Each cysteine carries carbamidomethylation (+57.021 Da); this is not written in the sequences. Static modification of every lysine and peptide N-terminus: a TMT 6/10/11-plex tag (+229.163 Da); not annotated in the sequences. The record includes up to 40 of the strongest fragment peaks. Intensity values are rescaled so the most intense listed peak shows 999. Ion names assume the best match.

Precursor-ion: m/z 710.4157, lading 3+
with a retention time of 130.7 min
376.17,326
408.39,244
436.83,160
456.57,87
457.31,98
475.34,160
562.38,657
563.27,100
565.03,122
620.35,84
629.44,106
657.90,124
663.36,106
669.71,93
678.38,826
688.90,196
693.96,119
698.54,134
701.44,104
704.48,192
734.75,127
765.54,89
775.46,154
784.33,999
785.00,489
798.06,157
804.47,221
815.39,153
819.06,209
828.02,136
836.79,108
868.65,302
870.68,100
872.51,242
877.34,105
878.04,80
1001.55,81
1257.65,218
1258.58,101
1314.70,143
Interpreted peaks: 784.33 (b(13)++); 562.38 (y(3)); 376.17 (y(1)); 868.65 (b(15)-H2O++); 408.39 (y(6)++); 872.51 (y(7)); 804.47 (b(5)); 1257.65 (b(9)); 704.48 (precursor-H2O+++); 436.83 (y(7)++); 475.34 (y(2)); 775.46 (b(13)-H2O++); 815.39 (y(6)); 1314.70 (b(10)); 734.75 (b(12)++); 657.90 (b(10)++); 565.03 (b(8)++); 663.36 (y(11)++); 629.44 (b(9)++); 877.34 (b(15)++); 701.44 (y(5)-NH3); 1258.58 (b(9) isotope); 563.27 (y(3) isotope); 457.31 (y(2)-H2O); 620.35 (b(9)-H2O++); 1001.55 (y(8))
Possible sequences: {"VFVQTPNLEGPGVSVK": "good, 90%"}
PTMs: only the fixed ones | Mass error: -2.1 ppm | Bond coverage: 8 of 15 | Source protein: Collagen alpha-1(XII) chain (COL12A1, Q99715) | Taxon: Homo sapiens | Peptide ends: one end was not made by the enzyme | Residues the ladder does not order: V1-T5, P6-L8, P11-G12

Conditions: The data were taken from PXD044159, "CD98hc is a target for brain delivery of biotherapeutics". The sample was obtained from Homo sapiens. Protein cleavage by trypsin. Measured on Orbitrap Fusion (CID). Fragment m/z values are accurate only to about 0.5.